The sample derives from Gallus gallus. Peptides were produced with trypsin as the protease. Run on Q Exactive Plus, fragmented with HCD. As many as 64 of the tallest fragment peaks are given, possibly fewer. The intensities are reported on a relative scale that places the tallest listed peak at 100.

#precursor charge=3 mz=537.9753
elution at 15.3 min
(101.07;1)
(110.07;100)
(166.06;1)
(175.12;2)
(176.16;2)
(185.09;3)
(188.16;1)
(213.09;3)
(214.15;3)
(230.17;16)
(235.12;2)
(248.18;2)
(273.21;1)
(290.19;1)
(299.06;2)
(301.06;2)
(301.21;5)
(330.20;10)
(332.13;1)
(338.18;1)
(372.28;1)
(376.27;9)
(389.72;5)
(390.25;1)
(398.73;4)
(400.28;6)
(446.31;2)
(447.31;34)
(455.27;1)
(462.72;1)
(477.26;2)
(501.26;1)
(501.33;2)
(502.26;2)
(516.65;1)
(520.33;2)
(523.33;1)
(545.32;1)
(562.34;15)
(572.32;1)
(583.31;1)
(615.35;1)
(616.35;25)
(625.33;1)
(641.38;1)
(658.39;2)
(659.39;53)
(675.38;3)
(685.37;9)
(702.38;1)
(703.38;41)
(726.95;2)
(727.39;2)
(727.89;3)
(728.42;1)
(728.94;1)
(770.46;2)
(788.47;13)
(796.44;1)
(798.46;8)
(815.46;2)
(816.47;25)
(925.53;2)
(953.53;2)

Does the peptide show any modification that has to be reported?
Yes, it carries a TMT 6/10/11-plex tag on the N-terminus and a TMT 6/10/11-plex tag on K11.

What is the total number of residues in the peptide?
11 amino acid residues.

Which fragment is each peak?
m/z 376.27: y1
m/z 447.31: y2
m/z 562.34: y3
m/z 659.39: y4
m/z 330.20: y4^2+
m/z 398.73: y5^2+
m/z 455.27: y6^2+
m/z 301.21: b1
m/z 400.28: b2
m/z 501.33: b3
m/z 616.35: b4
m/z 703.38: b5
m/z 816.47: b6
m/z 953.53: b7
m/z 477.26: b7^2+
m/z 583.31: b9^2+
m/z 545.32: y3-NH3
m/z 641.38: y4-H2O
m/z 389.72: y5-H2O^2+
m/z 685.37: b5-H2O
m/z 798.46: b6-H2O
m/z 273.21: a1
m/z 372.28: a2
m/z 675.38: a5
m/z 788.47: a6
m/z 925.53: a7
m/z 185.09: int. PD-CO
m/z 213.09: int. PD
m/z 235.12: int. HP
m/z 338.18: int. SLH
m/z 110.07: imm H
m/z 230.17: cleaved tag

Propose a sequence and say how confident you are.
(tmt)-AVTDSLHPDAK(tmt) (prob. 0.99)

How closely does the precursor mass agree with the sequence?
+0.4 ppm, based on a calculated m/z of 537.9751.

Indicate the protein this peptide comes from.
phosphoinositide 5-phosphatase (INPP5B, A0A8V0YD39), residues 470 to 480.

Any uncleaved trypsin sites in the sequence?
No site was missed.